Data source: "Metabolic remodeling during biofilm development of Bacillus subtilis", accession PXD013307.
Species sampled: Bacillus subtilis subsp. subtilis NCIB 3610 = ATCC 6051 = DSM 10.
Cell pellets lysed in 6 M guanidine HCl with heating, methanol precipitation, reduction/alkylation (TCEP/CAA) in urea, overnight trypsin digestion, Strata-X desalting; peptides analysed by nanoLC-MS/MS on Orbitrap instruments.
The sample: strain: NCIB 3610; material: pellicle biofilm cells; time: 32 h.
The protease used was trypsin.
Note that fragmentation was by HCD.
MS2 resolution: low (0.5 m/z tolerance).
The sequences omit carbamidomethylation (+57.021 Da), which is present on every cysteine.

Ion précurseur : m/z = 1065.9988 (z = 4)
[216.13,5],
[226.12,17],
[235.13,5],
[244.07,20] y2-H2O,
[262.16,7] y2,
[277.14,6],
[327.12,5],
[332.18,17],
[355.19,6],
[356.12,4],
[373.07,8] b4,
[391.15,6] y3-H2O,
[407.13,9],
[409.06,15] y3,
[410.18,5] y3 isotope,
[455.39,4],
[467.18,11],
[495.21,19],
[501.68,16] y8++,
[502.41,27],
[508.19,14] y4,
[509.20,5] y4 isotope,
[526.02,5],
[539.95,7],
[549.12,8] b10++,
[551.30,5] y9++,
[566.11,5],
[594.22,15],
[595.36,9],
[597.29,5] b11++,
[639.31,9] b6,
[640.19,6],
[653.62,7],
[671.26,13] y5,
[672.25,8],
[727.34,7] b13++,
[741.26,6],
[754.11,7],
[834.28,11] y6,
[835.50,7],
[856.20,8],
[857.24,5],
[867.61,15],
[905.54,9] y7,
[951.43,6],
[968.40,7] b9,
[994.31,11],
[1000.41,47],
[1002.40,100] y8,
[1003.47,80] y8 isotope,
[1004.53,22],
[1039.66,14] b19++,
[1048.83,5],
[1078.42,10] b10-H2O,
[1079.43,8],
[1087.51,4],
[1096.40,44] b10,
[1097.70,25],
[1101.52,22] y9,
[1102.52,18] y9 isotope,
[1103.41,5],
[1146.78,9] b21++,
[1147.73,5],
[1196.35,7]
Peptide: ETAAEHDITQPIFVDSDHALTDAFENEYVPAYYVFDK
P(correct): 99%
Formula: C194H274N44O65
Calculated monoisotopic mass: 4259.9488 Da
Mass error: +4.1 ppm
Explained intensity: 55%
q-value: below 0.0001
Protein: Thiol-disulfide oxidoreductase YkuV (ykuV, O31699)
Organism: Bacillus subtilis
Precursor neutral mass: 4259.966 Da